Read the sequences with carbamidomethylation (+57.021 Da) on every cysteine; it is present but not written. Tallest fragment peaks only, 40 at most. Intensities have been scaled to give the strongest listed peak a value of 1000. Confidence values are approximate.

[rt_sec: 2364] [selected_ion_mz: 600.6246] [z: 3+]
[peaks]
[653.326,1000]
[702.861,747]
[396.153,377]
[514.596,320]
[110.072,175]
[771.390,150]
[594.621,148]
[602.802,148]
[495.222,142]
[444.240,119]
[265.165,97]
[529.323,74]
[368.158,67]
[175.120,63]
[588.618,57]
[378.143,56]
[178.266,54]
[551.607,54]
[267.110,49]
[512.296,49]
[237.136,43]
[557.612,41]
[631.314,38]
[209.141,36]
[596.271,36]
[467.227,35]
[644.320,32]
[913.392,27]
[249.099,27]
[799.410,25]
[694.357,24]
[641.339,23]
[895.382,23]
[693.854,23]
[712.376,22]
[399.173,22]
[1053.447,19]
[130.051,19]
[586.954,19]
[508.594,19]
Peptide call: [+42.0106]-SEHVTTSEASAEPTRR
Conf.: confident, 99%
Modified residues: acetylation on the N-terminus
Elemental formula: C72H118N24O30
Precursor error: +4.1 ppm
Intensity explained: 94%
Backbone bonds with an ion: 8 of 15
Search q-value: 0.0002
Protein match: Ubiquinol-cytochrome c reductase iron-sulfur subunit (fbcF, Q2K5T1)
Order not fixed by the main ion series: T6-E8, A9-E12, P13-R15
What each peak is:
653.326 → y(12)^2
702.861 → y(13)^2
396.153 → b(3)
514.596 → y(14)^3
110.072 → imm. H
771.390 → y(14)^2
594.621 → precursor-H2O^3
602.802 → y(11)^2
495.222 → b(4)
444.240 → y(8)^2
265.165 → y(4)^2
529.323 → y(4)
368.158 → a(3)
175.120 → y(1)
378.143 → b(3)-H2O
267.110 → int. EH
512.296 → y(4)-NH3
237.136 → int. HV
557.612 → y(15)^3
209.141 → int. HV-CO
596.271 → b(5)
467.227 → a(4)
644.320 → y(12)-H2O^2
913.392 → b(8)
249.099 → int. EH-H2O
799.410 → y(7)-NH3
694.357 → y(13)-H2O^2 iso1
641.339 → y(5)-NH3
895.382 → b(8)-H2O
693.854 → y(13)-H2O^2
712.376 → y(6)-NH3
1053.447 → b(10)-H2O
130.051 → b(1)

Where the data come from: The sample material stems from Rhizobium etli CFN 42. Cells lysed in urea/CHAPS, reduced, alkylated with IAA, ethanol-precipitated, lysines chemically acetylated, trypsin-digested, SDC removed; nano-LC-MS/MS on Orbitrap, MaxQuant label-free identification. Experimental condition: strain: CFN42; material: bacteroids from root nodules; setting: symbiosis with Phaseolus vulgaris; time: 18 days post-inoculation. Peptides were generated by digestion with trypsin. Which instrument and fragmentation? LTQ and HCD.